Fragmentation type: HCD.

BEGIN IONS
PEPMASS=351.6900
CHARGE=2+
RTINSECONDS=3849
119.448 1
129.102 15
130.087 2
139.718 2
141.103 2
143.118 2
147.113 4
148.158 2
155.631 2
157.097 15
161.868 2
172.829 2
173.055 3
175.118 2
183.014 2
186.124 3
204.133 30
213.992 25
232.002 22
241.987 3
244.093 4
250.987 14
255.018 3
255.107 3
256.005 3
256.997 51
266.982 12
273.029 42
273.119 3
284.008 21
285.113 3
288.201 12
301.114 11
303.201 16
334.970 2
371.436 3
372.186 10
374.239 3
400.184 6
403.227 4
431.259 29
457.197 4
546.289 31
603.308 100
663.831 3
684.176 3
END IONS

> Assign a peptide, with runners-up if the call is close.
* VGDGAVGK: 90%

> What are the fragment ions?
| m/z | ion |
|---|---|
| 603.308 | y7+ |
| 546.289 | y6+ |
| 204.133 | y2+ |
| 431.259 | y5+ |
| 303.201 | y3+ |
| 157.097 | b2+ |
| 129.102 | a2+ |
| 301.114 | int. GDGA |
| 372.186 | a5+ |
| 400.184 | b5+ |
| 244.093 | int. DGA |
| 147.113 | y1+ |
| 186.124 | y2-H2O+ |
| 173.055 | int. GD |
| 374.239 | y4+ |
| 130.087 | y1-NH3+ |

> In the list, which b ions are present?
b2 and b5.